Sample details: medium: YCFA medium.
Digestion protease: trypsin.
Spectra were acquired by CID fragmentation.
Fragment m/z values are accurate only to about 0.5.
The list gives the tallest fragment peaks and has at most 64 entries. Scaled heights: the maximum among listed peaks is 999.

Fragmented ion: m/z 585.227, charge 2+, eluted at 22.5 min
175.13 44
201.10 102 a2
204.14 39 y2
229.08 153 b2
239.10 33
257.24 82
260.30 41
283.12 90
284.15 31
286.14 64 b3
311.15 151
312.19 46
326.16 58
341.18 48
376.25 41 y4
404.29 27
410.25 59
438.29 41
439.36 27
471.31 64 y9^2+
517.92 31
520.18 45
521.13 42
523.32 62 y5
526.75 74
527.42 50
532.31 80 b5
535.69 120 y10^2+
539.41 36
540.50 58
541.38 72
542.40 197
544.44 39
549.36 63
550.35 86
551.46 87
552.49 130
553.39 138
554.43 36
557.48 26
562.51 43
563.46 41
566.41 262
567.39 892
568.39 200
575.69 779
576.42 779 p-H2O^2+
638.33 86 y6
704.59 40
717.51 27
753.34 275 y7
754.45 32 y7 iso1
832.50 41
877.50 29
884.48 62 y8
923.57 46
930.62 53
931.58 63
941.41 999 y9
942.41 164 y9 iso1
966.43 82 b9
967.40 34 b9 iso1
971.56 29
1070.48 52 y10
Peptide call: VEGMDDM(ox)GN(deam)GK (prob. 0.95)
Mods: oxidation on M7 and deamidation on N9
Elemental formula: C44H72N12O21S2
Calculated monoisotopic mass: 1168.4376 Da
Intensity explained: 42%
Backbone bonds with an ion: 8 of 10
Protein: Elongation factor G (fusA, A0A1M5ZRX4)
Taxon: Butyrivibrio fibrisolvens
Observed mass: 1168.439 Da
Stretches of unproven order: G8-N9, G10-K11